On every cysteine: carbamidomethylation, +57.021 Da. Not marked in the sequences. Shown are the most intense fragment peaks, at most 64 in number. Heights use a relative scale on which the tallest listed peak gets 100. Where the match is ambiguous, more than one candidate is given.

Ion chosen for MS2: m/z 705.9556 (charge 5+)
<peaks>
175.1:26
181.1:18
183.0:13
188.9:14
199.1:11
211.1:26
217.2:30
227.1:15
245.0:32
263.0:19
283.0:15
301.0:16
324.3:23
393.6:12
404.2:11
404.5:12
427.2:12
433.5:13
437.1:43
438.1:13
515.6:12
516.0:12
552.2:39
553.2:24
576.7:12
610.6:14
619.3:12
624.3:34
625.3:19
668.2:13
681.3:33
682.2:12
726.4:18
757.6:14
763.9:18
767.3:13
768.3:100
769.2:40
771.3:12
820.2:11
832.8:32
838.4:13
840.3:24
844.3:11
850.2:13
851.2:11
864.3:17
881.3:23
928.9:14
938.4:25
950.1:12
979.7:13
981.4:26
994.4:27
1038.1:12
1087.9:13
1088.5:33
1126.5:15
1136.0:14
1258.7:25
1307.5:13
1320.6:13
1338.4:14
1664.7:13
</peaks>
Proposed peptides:
1. DGKPLLPEAEEKPKPLSESELIDELSEDFDR (almost certain)
Chemical formula: C154H245N37O57; Explained intensity: 38%; Backbone bonds with an ion: 11 of 30; Measured neutral mass: 3524.742 Da; Residues the ladder does not order: D1-K3, P4-L6, P7-K12, P13-E20, L21-D23, F29-D30
Peak identities:
ion	m/z
y1	175.1
b3-H2O	283.0
b3	301.0
y3	437.1
y3 isotope	438.1
y4	552.2
b6	624.3
y5	681.3
y5 isotope	682.2
y6	768.3
y6 isotope	769.2
y7-NH3	864.3
y7	881.3
b20^2+	1088.5
b23^2+	1258.7
b12	1307.5

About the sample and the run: Cleavage enzyme: trypsin. MS2 fragmentation method: HCD. Fragments were measured at unit resolution, so match them within 0.5 m/z.